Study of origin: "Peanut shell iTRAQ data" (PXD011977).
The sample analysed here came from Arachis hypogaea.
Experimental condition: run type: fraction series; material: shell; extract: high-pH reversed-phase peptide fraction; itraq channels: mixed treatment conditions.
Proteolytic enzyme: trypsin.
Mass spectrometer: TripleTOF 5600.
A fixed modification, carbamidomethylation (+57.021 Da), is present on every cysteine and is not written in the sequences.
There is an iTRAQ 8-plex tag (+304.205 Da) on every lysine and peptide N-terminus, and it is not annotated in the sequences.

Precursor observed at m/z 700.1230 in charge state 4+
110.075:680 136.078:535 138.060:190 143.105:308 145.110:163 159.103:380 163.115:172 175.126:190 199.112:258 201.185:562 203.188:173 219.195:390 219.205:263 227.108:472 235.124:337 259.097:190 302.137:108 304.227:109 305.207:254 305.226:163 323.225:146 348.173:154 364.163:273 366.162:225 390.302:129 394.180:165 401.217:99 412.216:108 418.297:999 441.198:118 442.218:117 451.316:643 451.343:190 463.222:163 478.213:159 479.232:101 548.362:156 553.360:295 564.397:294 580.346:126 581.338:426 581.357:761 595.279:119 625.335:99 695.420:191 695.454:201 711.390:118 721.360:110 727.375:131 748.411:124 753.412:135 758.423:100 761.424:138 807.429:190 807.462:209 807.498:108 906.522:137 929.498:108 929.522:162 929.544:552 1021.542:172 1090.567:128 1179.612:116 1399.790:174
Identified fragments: [(136.078, "imm Y"), (364.163, "internal PEH"), (390.302, "a1+"), (418.297, "b1+"), (441.198, "internal PEVD"), (451.316, "y1+"), (553.360, "a2+"), (564.397, "y2+"), (581.357, "b2+"), (695.454, "y3+"), (753.412, "y10++"), (807.462, "b4+"), (906.522, "b5+"), (929.544, "y5+"), (1021.542, "b6+"), (1090.567, "b7-H2O+"), (1179.612, "b8+")]
Possible identities: {"LYPEVDSALNPEHVPHMLK": "99%"}
PTMs: only the fixed ones; Chemical formula: C113[13C]14H201N31[15N]2O35S; Intensity explained: 37%